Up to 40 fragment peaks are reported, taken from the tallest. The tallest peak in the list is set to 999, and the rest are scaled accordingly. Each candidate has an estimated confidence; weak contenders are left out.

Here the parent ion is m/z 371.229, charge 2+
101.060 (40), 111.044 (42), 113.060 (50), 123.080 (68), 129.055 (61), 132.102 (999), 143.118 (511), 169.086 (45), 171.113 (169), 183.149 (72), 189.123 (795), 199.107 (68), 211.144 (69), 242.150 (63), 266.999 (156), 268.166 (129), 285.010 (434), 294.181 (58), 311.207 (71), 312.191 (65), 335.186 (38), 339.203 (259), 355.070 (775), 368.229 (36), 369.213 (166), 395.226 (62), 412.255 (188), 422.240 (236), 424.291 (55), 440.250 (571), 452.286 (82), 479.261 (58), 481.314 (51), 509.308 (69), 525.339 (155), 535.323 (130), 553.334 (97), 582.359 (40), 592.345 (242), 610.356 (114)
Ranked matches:
1) TPLGALGL: 0.90
Modifications: none
Chemical formula: C34H60N8O10
Theoretical neutral mass: 740.4432 Da
Matched intensity: 65%
Backbone bonds with an ion: 6 of 7
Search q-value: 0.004
Precursor neutral mass: 740.443 Da
Fragment annotation:
132.102 → y1
189.123 → y2
440.250 → b5
339.203 → int. PLGA
592.345 → b7-18
422.240 → b5-18
412.255 → a5
171.113 → a2
369.213 → b4
525.339 → a6
535.323 → b6-18
268.166 → int. PLG
610.356 → b7
553.334 → b6
452.286 → int. PLGAL
183.149 → int. PL-28
211.144 → int. PL
509.308 → int. PLGALG
199.107 → b2
312.191 → b3
242.150 → int. LGA
294.181 → b3-18
582.359 → a7

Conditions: The specimen is from Nicotiana benthamiana. Recorded for this sample: material: leaf nuclear fractions and isolated Cajal bodies; extract: fluorescence-activated sorted nuclei and particles, crosslink reversed; method: label-free, Orbitrap Exploris 480, top20 HCD; pooled peak list. The digestion used trypsin. Processing: isotope clusters collapsed and converted to charge 1; other peaks left as measured.